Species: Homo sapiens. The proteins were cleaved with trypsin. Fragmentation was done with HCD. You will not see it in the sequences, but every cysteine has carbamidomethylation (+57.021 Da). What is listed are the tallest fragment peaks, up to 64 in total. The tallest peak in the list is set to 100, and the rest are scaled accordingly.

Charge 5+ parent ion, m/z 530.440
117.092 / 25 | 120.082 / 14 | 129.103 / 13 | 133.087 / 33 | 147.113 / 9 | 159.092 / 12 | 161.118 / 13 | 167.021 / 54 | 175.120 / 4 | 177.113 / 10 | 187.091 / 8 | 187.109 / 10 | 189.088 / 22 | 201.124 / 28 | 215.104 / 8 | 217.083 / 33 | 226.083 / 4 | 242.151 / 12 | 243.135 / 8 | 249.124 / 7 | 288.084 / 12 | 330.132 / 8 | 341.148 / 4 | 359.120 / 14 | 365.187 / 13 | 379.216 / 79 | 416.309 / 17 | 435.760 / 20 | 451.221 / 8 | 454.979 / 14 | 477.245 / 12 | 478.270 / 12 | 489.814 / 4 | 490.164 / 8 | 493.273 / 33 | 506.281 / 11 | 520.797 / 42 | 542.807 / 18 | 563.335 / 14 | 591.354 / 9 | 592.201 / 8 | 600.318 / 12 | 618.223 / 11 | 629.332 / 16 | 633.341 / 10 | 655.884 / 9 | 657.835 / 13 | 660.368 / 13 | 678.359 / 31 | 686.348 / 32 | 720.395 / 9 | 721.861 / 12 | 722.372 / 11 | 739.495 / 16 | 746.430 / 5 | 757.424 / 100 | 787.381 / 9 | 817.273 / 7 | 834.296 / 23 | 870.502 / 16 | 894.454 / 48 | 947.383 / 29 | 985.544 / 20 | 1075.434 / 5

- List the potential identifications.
  SEMDENQIQMAGDDVDLPEDLRK [90%]

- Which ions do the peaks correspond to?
  - 129.103: y1-H2O+
- 147.113: y1+
- 187.109: int(DV-CO)
- 189.088: a2+
- 215.104: int(DV)
- 217.083: b2+
- 242.151: int(QI)
- 288.084: int(GDD)
- 330.132: int(DDV)
- 359.120: int(DEN)
- 379.216: y6++
- 435.760: y7++
- 490.164: int(MDEN)
- 493.273: y8++
- 542.807: y9++
- 592.201: b5+
- 600.318: y10++
- 657.835: y11++
- 660.368: y5+
- 686.348: y12++
- 721.861: y13++
- 757.424: y6+
- 787.381: y14++
- 817.273: b7-NH3+
- 834.296: b7+
- 870.502: y7+
- 947.383: b8+
- 985.544: y8+
- 1075.434: b9+